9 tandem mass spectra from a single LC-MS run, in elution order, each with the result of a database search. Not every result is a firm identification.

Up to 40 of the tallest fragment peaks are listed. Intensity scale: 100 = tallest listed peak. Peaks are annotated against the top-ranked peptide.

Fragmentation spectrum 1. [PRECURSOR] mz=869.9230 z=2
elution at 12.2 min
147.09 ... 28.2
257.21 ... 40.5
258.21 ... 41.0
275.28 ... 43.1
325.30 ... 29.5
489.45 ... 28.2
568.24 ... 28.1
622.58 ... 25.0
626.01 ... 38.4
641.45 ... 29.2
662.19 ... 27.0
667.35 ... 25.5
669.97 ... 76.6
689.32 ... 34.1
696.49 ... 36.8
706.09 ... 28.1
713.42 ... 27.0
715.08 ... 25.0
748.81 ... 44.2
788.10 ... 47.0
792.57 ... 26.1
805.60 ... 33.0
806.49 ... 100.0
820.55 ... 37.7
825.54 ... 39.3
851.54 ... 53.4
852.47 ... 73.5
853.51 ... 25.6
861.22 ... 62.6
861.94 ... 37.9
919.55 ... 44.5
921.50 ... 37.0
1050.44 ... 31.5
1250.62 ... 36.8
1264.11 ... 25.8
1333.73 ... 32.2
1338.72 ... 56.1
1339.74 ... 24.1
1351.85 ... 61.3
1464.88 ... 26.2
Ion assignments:
  147.09 y1 +K
  275.28 y2 +Q
  489.45 y4 +TI
  689.32 y6 +AE
  919.55 y8 +TE
  641.45 y11^2+ +PQH
  1338.72 y12 +G
  669.97 y12^2+
  748.81 y14^2+ +SA
  820.55 b9
  921.50 b10 +T
  1050.44 b11 +E
  1250.62 b13 +AE
  626.01 b13^2+
  1464.88 b15 +TI
  257.21 y2-H2O
  258.21 y2-NH3
  667.35 b14-H2O^2+
  861.22 parent-H2O^2+
  1339.74 y12 M+1
Rank 1: GGQSAGPQHTEAETIQK (prob. 99%)
Modified residues: none
Protein's organism: Homo sapiens
Neutral mass: 1737.831 Da

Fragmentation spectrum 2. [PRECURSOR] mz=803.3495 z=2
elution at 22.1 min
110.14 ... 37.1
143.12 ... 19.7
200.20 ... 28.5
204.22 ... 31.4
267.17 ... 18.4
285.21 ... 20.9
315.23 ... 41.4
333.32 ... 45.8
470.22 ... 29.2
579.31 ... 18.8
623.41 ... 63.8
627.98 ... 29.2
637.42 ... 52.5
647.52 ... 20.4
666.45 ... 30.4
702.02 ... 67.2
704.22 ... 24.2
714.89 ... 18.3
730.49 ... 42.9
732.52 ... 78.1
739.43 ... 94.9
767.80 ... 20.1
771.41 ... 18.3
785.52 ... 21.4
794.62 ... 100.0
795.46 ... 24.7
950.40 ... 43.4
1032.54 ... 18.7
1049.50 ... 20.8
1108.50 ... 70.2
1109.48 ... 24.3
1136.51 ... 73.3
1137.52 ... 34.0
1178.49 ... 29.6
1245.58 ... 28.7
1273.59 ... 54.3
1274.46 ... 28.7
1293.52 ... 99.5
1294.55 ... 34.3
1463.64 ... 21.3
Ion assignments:
  204.22 y2 +GK
  333.32 y3 +E
  470.22 y4 +H
  1049.50 y8
  1178.49 y9 +E
  1293.52 y10 +D
  647.52 y10^2+
  704.22 y11^2+ +I
  1463.64 y12 +G
  732.52 y12^2+
  767.80 y13^2+ +A
  143.12 b2 +AA
  200.20 b3 +G
  950.40 b9
  1136.51 b10 +W
  1273.59 b11 +H
  637.42 b11^2+
  702.02 b12^2+ +E
  730.49 b13^2+ +G
  315.23 y3-H2O
  1032.54 y8-NH3
  285.21 a4
  1245.58 a11
  794.62 parent-H2O^2+
  110.14 immonium H
  1137.52 b10 M+1
  1274.46 b11 M+1
  1294.55 y10 M+1
Rank 1: AAGIDEQENWHEGK plus a sodium ion in place of a proton (+21.982 Da), site not determined (prob. 90%)
Protein's organism: Homo sapiens
Neutral mass: 1604.684 Da

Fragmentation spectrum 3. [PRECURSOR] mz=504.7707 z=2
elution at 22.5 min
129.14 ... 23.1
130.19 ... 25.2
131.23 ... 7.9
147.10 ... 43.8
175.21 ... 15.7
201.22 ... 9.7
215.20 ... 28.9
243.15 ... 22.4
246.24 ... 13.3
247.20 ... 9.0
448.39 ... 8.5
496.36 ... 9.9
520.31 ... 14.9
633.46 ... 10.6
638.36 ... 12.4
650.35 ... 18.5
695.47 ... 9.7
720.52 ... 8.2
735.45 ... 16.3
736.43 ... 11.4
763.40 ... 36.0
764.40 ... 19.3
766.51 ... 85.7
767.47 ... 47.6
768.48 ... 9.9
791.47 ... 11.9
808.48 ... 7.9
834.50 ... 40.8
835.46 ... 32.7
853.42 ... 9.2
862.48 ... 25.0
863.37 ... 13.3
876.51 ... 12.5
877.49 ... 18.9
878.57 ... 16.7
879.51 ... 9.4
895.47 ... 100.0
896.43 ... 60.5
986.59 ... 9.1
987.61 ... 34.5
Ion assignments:
  147.10 y1 +K
  246.24 y2 +V
  695.47 y6
  766.51 y7 +A
  895.47 y8 +E
  448.39 y8^2+
  243.15 b2 +IE
  650.35 b6
  763.40 b7 +L
  862.48 b8 +V
  129.14 y1-H2O
  130.19 y1-NH3
  877.49 y8-H2O
  215.20 a2
  735.45 a7
  764.40 b7 M+1
  767.47 y7 M+1
  863.37 b8 M+1
  896.43 y8 M+1
Rank 1: IEANEALVK with a sodium ion in place of a proton (+21.982 Da); the site is not settled (prob. 90%)
Protein's organism: Homo sapiens
Neutral mass: 1007.527 Da

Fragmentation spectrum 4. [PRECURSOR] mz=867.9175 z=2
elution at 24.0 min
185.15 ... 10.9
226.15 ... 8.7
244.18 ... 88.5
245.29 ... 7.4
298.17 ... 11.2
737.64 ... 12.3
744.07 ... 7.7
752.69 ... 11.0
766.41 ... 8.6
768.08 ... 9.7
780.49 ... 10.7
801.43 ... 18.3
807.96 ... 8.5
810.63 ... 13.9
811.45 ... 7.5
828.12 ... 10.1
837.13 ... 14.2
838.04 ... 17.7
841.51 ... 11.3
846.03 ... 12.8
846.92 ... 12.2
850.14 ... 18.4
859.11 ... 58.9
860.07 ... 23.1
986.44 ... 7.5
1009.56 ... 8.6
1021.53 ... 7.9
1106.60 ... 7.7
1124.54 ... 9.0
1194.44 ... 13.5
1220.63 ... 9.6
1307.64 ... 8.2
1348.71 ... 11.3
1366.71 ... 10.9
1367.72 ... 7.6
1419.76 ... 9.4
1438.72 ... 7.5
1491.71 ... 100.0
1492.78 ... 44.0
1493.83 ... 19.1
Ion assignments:
  244.18 y2 +PK
  1124.54 y10
  1366.71 y12 +NQ
  185.15 b2 +AL
  298.17 b3 +L
  1021.53 b10
  1491.71 b14
  226.15 y2-H2O
  1106.60 y10-H2O
  1220.63 a12
  1348.71 a13
  859.11 parent-H2O^2+
  1367.72 y12 M+1
  1492.78 b14 M+1
Rank 1: ALLANQDSGEVQQDPK and a sodium ion in place of a proton (+21.982 Da), position not fixed by the fragments (prob. 40%)
Neutral mass: 1733.820 Da

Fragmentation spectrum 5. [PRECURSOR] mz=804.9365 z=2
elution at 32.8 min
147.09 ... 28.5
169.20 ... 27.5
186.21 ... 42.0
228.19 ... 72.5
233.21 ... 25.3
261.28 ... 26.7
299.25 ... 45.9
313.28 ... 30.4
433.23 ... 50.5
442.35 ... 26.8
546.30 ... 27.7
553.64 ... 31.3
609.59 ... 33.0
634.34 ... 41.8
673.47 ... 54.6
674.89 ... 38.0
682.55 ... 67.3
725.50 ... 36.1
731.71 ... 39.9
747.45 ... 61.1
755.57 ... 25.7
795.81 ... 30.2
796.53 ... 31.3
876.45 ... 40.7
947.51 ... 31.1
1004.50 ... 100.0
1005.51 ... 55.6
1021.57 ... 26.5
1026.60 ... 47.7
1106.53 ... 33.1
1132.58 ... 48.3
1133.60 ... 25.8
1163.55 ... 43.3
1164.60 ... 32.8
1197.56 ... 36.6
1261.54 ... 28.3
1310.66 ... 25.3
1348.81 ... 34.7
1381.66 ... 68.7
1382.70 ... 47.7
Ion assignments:
  147.09 y1 +K
  725.50 y6
  1026.60 y8 +WD
  1163.55 y9 +H
  1348.81 y10 +K(+57.02)
  674.89 y10^2+
  731.71 y11^2+ +L
  261.28 b2 +FL
  1021.57 b7
  682.55 b10^2+ +LTQ
  228.19 y2-H2O
  233.21 a2
  795.81 parent-H2O^2+
  1164.60 y9 M+1
Rank 1: FLK(+57.02)HWDHLTQVK (prob. 75%)
Neutral mass: 1607.858 Da

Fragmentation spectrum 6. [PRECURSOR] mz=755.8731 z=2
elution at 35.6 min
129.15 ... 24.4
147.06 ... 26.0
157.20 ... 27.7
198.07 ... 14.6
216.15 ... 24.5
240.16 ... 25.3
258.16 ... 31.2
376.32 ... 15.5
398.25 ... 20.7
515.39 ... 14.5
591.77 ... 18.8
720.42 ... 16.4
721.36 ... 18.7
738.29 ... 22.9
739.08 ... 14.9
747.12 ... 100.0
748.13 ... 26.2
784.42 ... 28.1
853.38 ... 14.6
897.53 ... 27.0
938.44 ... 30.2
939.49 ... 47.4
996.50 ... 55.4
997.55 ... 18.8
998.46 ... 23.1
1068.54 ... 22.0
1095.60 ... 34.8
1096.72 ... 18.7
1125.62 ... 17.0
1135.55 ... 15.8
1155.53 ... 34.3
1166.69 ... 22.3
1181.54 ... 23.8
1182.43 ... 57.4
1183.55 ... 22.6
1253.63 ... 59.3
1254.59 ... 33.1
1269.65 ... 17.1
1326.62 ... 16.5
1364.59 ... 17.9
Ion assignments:
  147.06 y1 +K
  376.32 y3 +ND
  784.42 y7
  897.53 y8 +L
  996.50 y9 +V
  1095.60 y10 +V
  1166.69 y11 +A
  1253.63 y12 +S
  258.16 b2 +EQ
  515.39 b5 +SAV
  998.46 b10
  1135.55 b11 +D(+21.98)
  1364.59 b13 +ND
  129.15 y1-H2O
  240.16 b2-H2O
  398.25 b4-H2O
  747.12 parent-H2O^2+
  997.55 y9 M+1
  1096.72 y10 M+1
  1254.59 y12 M+1
Rank 1: EQSAVVLATVDNDK plus a sodium ion in place of a proton (+21.982 Da), site not determined (prob. 90%)
Protein's organism: Homo sapiens
Neutral mass: 1509.732 Da

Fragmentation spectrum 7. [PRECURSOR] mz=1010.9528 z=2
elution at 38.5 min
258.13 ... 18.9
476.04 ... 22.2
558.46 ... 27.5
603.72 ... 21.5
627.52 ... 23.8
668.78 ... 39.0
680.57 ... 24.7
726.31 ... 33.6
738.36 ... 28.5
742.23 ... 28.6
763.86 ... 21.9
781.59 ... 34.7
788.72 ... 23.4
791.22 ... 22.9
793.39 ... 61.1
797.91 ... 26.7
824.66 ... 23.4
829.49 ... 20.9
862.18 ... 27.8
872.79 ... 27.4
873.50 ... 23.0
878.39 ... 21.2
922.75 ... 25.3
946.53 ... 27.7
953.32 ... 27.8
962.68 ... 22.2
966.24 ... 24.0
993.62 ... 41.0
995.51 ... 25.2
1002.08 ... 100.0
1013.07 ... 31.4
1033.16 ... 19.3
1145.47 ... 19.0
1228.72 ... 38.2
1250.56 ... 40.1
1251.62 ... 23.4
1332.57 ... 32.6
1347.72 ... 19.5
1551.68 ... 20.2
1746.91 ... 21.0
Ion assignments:
  1228.72 y11
  1551.68 y14 +EGD(+21.98)
  946.53 y18^2+
  793.39 b8
  1332.57 b13
  1746.91 b17
  258.13 y2-NH3
  1347.72 y12-H2O
  1002.08 parent-H2O^2+
Rank 1: ELGGLEGDPSPEEDEGIQK with a sodium ion in place of a proton (+21.982 Da); the site is not settled (prob. 40%)
Neutral mass: 2019.891 Da

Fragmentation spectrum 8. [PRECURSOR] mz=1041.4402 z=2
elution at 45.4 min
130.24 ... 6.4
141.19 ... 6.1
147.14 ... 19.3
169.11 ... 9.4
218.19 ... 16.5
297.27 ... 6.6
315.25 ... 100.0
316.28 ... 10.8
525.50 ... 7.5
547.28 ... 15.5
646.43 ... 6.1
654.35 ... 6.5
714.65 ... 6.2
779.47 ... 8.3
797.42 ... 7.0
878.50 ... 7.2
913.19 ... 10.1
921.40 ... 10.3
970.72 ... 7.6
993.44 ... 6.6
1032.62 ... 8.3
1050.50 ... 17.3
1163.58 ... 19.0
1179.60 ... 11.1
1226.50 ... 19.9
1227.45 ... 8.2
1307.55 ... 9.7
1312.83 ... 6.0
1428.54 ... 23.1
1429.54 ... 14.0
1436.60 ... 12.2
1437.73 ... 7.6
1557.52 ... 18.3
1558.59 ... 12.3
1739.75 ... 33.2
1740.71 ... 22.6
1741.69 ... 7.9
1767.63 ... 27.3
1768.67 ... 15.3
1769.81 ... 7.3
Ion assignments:
  147.14 y1 +K
  218.19 y2 +A
  315.25 y3 +P
  525.50 y5 +PI
  993.44 y9
  1179.60 y10 +W
  1307.55 y11 +Q
  1436.60 y12 +E
  913.19 y15^2+ +C(+57.02)EV
  970.72 y16^2+ +D
  547.28 b5
  646.43 b6 +V
  1226.50 b10
  1428.54 b12 +SD
  1557.52 b13 +E
  1767.63 b15 +PI
  130.24 y1-NH3
  297.27 y3-H2O
  1739.75 a15
  1032.62 parent-H2O^2+
  1227.45 b10 M+1
  1429.54 b12 M+1
  1437.73 y12 M+1
  1558.59 b13 M+1
  1768.67 b15 M+1
Rank 1: AADC(+57.02)EVEQWDSDEPIPAK and a sodium ion in place of a proton (+21.982 Da), position not fixed by the fragments (prob. 90%)
Protein's organism: Homo sapiens
Neutral mass: 2080.866 Da

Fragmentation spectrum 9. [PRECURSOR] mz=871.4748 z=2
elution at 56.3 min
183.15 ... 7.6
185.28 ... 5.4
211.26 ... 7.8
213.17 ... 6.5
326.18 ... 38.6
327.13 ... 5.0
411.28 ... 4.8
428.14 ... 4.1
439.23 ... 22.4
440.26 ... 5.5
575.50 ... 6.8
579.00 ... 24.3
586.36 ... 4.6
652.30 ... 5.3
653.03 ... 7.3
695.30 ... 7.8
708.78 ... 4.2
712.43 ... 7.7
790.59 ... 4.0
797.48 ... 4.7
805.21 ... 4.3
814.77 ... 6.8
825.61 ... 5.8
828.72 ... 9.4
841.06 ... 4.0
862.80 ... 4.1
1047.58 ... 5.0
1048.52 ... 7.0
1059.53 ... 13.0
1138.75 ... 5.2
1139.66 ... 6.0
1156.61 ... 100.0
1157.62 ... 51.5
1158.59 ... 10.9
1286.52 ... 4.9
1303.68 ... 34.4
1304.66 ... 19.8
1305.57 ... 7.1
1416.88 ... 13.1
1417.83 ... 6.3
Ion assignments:
  575.50 y4
  712.43 y5 +H
  825.61 y6 +I
  1059.53 y8 +SF
  1156.61 y9 +P
  579.00 y9^2+
  1303.68 y10 +F
  652.30 y10^2+
  1416.88 y11 +L
  213.17 b2 +DP
  326.18 b3 +I
  439.23 b4 +L
  586.36 b5 +F
  695.30 y5-NH3
  1138.75 y9-H2O
  185.28 a2
  411.28 a4
  440.26 b4 M+1
  1157.62 y9 M+1
  1304.66 y10 M+1
  1417.83 y11 M+1
Rank 1: DPILFPSFIHSQK(+57.02)R (prob. 65%)
Neutral mass: 1740.935 Da

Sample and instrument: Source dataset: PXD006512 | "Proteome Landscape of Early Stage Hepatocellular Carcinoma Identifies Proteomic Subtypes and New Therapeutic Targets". The specimen is from Homo sapiens. Proteomic profiling of tumor and paired non-tumor liver tissues from patients with early-stage hepatocellular carcinoma, used to define proteomic subtypes with different clinical outcomes and candidate therapeutic targets. Each sample was pre-fractionated and analysed label-free. Protease used: trypsin. How were the spectra acquired? On Orbitrap Fusion, using HCD. Fragment tolerance: 0.5 m/z.